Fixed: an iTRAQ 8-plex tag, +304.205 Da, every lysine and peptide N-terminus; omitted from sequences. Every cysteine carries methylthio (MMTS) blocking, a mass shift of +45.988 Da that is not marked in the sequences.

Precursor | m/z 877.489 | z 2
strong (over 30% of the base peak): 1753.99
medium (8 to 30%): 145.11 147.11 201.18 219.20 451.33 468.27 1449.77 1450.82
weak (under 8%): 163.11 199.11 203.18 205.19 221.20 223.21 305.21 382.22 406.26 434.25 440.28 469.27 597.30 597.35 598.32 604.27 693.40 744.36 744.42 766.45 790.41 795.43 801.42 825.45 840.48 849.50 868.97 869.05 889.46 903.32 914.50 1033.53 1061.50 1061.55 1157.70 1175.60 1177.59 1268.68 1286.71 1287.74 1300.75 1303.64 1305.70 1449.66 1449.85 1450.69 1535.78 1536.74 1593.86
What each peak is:
| m/z | ion |
|---|---|
| 451.33 | y1 +K |
| 840.48 | y4 +FNQ |
| 1286.71 | y8 |
| 468.27 | b1 +Y |
| 801.42 | b4 +EFG |
| 914.50 | b5 +I |
| 1061.55 | b6 +F |
| 1175.60 | b7 +N |
| 1303.64 | b8 +Q |
| 1268.68 | y8-H2O |
| 440.28 | a1 |
| 868.97 | precursor-NH3^2+ |
First choice: YEFGIFNQK - near certain
PTMs: only the fixed ones
Formula: C69[13C]14H124N18[15N]2O21
Bonds covered: 6 of 8
Order not fixed by the main ion series: E2-G4

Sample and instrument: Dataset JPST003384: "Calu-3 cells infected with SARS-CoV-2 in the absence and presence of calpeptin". Source species: Homo sapiens. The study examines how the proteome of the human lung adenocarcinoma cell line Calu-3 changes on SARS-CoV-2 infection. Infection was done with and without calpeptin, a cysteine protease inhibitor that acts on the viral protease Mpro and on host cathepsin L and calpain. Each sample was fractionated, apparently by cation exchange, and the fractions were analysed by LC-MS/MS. Sample conditions: strain: Calu-3; material: cells. Proteins were proteolysed with trypsin. For these measurements the instrument was TripleTOF 5600.